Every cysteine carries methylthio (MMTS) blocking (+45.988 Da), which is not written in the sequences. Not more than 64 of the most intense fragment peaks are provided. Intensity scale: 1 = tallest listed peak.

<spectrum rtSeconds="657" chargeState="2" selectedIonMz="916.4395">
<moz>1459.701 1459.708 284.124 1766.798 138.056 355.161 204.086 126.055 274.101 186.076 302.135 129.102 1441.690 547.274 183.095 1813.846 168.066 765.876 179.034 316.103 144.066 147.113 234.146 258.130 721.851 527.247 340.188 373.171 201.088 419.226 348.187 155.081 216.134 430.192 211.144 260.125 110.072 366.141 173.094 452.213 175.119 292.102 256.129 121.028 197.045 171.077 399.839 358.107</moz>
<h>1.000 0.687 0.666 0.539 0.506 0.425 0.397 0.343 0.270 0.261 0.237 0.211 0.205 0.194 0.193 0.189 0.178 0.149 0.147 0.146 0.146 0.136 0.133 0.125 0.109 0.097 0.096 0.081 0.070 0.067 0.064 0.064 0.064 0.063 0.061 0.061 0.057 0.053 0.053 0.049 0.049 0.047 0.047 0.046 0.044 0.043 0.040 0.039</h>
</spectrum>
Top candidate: (ac)-SATAPLENKENSEANSK
P(correct): 0.90
Could also be: none in contention
Mods: acetylation on the N-terminus
Formula: C74H122N22O32
Explained intensity: 41%
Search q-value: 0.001
Precursor neutral mass: 1830.864 Da
Residues whose order the peaks leave open: S1-A2, P5-E13
Assignments: {"y1-H2O": 129.10, "y1": 147.11, "a2": 173.09, "b2": 201.09, "y2-H2O": 216.13, "y2": 234.15, "b3-H2O": 284.12, "b3": 302.14, "internal-PLE": 340.19, "y3": 348.19, "b4-H2O": 355.16, "b4": 373.17, "y4": 419.23, "b5-H2O": 452.21, "y14 2+": 765.88, "y13-H2O": 1441.69, "y13": 1459.70}

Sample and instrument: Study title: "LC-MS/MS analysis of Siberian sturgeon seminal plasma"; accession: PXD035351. Taxon: Acipenser baerii. Proteomic characterisation of seminal plasma from mature male Siberian sturgeon after hormone-induced spermiation, combining gel-free LC-MS/MS with 2DE and blue native/SDS-PAGE. There are no experimental groups; six males were sampled and each sample was acquired over several MS1 scan ranges. Experimental condition: material: seminal plasma; treatment: LH-RH injection. Proteolytic enzyme: trypsin. Source instrument: Orbitrap Exploris 480.